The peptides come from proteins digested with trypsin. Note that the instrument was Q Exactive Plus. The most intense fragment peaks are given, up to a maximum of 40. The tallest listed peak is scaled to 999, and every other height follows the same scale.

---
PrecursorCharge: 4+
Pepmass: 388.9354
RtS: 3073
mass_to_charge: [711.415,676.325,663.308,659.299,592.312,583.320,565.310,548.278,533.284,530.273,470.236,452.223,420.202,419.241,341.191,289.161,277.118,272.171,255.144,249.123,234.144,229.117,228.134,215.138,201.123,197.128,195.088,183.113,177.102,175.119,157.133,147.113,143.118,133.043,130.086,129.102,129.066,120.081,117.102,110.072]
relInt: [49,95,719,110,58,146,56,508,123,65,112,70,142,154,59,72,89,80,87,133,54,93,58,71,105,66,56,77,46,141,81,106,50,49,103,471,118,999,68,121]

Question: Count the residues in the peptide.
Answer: It contains 13 residues.

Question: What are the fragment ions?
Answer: {"147.113": "y1", "341.191": "y3", "470.236": "y4", "583.320": "y5", "711.415": "y6", "277.118": "b2", "129.102": "y1-H2O", "130.086": "y1-NH3", "452.223": "y4-H2O", "565.310": "y5-H2O", "249.123": "a2", "110.072": "imm H", "120.081": "imm F", "133.043": "imm C(cam)"}

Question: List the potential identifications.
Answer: FEC[Carbamidomethyl]NSGFKIEGHK
How sure: 99%

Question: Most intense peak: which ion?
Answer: That's imm F at m/z 120.081, in other words the immonium ion of phenylalanine.